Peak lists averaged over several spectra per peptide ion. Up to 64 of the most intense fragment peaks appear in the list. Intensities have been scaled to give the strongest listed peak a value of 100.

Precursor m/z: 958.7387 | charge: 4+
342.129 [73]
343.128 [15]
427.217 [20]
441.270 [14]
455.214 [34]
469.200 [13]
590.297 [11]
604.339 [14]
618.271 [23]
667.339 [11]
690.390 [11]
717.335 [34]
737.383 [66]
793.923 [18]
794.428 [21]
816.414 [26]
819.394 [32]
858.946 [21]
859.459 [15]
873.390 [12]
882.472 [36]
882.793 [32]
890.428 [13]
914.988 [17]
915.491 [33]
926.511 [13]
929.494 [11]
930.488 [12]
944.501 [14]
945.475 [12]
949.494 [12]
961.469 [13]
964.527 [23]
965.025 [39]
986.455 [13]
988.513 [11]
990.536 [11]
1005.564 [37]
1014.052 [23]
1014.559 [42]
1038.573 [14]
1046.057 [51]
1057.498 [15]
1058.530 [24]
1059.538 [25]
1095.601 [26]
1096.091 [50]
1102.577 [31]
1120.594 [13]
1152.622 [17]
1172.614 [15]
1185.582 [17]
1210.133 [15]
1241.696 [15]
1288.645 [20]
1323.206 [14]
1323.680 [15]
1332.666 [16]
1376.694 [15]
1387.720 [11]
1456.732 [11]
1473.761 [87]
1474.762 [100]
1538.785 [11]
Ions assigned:
1102.58,y10
1288.65,y12 +AD
1538.79,y14 +HI
1046.06,y20²⁺
1095.60,y21²⁺ +V
1387.72,y27²⁺
717.34,y6-NH3
988.51,y9-NH3
1038.57,y10-CH4SO
1014.05,y20-CH4SO²⁺
1014.56,y20-CH4SO²⁺ 13C
1096.09,y21²⁺ 13C
First choice: AC[Carbamidomethyl]LDDAVELAPGDTTLVPTGLAIHIADPSLAAMM[Oxidation]LPR 0.30; else AC[Carbamidomethyl]LDDAVELAPGDTTLVPTGLAIHIADPSLAAM[Oxidation]MLPR 0.30

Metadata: Sample organism: Escherichia coli. Method used for fragmentation: HCD.